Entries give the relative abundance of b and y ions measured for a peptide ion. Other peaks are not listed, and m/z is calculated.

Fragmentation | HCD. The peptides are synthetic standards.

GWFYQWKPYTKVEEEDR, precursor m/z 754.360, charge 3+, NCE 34
175.119 47 y1
244.108 99 b2
290.146 9 y2
391.176 20 b3
419.188 12 y3
548.231 19 y4
633.304 25 y10++
677.274 33 y5
697.352 18 y11++
776.342 42 y6
790.391 8 y12++
854.420 11 y13++
904.437 19 y7
935.952 10 y14++
986.467 6 b15++
1005.485 16 y8
1009.486 9 y15++
1168.548 14 y9
1265.601 100 y10
1393.696 8 y11

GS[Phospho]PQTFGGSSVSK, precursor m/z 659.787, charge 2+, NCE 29
147.113 17 y1
234.145 45 y2
333.213 7 y3
420.245 11 y4
499.251 2 y10++
507.277 6 y5
547.777 77 y11++
564.299 15 y6
621.320 90 y7
768.389 79 y8
869.436 100 y9
997.495 54 y10

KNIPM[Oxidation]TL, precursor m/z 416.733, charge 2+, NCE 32
132.102 45 y1
227.145 6 b4++
233.150 37 y2
243.145 18 b2
300.662 7 b5++
356.229 100 b3
380.185 7 y3
453.282 44 b4
477.238 35 y4
600.317 25 b5
701.365 11 b6

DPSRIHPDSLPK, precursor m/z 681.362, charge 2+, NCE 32
147.113 10 y1
213.087 2 b2
244.166 100 y2
300.119 4 b3
353.685 2 b6++
357.250 3 y3
402.212 4 b7++
444.282 14 y4
456.220 2 b4
459.725 7 b8++
503.241 14 b9++
559.309 2 y5
559.783 5 b10++
569.304 2 b5
575.322 3 y10++
608.309 1 b11++
623.849 92 y11++
656.361 17 y6
706.363 19 b6
793.420 3 y7
803.416 15 b7
906.504 2 y8
918.443 14 b8
1005.475 7 b9
1118.559 29 b10